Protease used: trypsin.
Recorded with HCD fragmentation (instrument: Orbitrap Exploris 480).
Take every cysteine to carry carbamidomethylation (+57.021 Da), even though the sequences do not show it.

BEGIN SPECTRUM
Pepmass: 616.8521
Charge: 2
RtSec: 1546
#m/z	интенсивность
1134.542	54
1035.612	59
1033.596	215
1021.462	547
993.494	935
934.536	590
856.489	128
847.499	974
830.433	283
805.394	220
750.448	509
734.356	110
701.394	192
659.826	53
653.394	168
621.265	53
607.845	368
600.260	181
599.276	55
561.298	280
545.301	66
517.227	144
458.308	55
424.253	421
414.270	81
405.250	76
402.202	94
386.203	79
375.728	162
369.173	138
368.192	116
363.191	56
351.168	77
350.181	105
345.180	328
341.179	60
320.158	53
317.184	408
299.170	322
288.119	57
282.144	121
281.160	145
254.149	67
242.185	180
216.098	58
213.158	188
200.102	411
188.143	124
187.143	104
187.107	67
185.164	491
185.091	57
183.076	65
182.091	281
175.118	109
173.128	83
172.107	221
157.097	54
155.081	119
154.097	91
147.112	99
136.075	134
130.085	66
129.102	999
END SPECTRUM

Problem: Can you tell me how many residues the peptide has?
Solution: 13 amino acid residues.

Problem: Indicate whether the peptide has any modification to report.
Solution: No modification to report.

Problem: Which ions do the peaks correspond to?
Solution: 129.102 (y(1)-18); 130.085 (y(1)-17); 147.112 (y(1)); 155.081 (int. GP); 157.097 (int. SP-28); 172.107 (a(2)); 182.091 (b(2)-18); 183.076 (b(2)-17); 185.091 (int. SP); 187.107 (int. VS); 200.102 (b(2)); 242.185 (y(2)-18); 281.160 (b(3)-18); 282.144 (b(3)-17); 299.170 (b(3)); 368.192 (b(4)-18); 369.173 (b(4)-17); 375.728 (y(8)(2+)); 386.203 (b(4)); 414.270 (y(4)); 424.253 (y(9)(2+)); 607.845 (p-18(2+)); 653.394 (y(7)); 750.448 (y(8)); 847.499 (y(9)); 934.536 (y(10)); 1033.596 (y(11))

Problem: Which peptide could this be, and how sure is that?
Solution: QAVSPPPAAGPIK
Match confidence: almost certain, 99%

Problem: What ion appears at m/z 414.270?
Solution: What appears at m/z 414.270 is y(4), namely the last 4 residues (GPIK), charge 1+.

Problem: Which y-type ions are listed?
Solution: y1, y4, y7, y8, y9, y10 and y11.

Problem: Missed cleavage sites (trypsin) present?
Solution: Missed cleavages: none.